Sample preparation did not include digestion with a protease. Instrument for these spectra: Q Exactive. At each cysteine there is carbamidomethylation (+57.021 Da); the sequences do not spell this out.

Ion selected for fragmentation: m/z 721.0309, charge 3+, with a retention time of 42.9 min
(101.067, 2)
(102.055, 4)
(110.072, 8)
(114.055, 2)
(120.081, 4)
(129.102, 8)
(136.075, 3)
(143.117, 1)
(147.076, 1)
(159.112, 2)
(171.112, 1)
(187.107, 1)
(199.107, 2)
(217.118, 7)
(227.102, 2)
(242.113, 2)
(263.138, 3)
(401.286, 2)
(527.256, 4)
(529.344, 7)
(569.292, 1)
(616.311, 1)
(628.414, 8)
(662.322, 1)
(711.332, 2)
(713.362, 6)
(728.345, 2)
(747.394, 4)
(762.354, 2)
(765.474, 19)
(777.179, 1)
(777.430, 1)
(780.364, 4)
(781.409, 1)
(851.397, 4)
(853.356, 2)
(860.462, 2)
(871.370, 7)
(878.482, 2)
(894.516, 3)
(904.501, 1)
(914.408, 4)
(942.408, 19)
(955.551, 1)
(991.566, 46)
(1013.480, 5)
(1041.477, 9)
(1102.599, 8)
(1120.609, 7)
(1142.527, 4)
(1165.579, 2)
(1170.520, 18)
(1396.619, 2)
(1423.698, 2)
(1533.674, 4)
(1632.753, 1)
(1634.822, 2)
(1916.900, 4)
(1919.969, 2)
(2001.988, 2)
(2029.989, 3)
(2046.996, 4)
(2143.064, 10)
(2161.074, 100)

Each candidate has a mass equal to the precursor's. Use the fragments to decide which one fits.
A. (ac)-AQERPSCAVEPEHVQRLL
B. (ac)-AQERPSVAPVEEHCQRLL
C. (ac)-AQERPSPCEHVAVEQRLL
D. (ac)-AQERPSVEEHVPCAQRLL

(ac)-AQERPSCAVEPEHVQRLL, labeled A. Count the b and y ions that match: 21 for A, 11 for B, 11 for C and 11 for D.

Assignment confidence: almost certain, 99%
Labelled peaks: 2161.074 -> parent | 991.566 -> y8 | 765.474 -> y6 | 942.408 -> b8 | 1170.520 -> b10 | 1041.477 -> b9 | 1102.599 -> y9-H2O | 628.414 -> y5 | 110.072 -> Imm-H | 871.370 -> b7 | 1120.609 -> y9 | 529.344 -> y4 | 1013.480 -> a9 | 1142.527 -> a10 | 102.055 -> Imm-E | 1916.900 -> b16 | 527.256 -> b4 | 914.408 -> a8 | 1533.674 -> b13 | 894.516 -> y7 | 2029.989 -> b17 | 1634.822 -> y14 | 227.102 -> internal EP | 199.107 -> internal EP-CO | 242.113 -> b2 | 853.356 -> b7-H2O | 1396.619 -> b12 | 114.055 -> b1 | 1919.969 -> y16 | 401.286 -> y3 | 2001.988 -> a17 | 171.112 -> internal AV | 1632.753 -> b14 | 143.117 -> internal AV-CO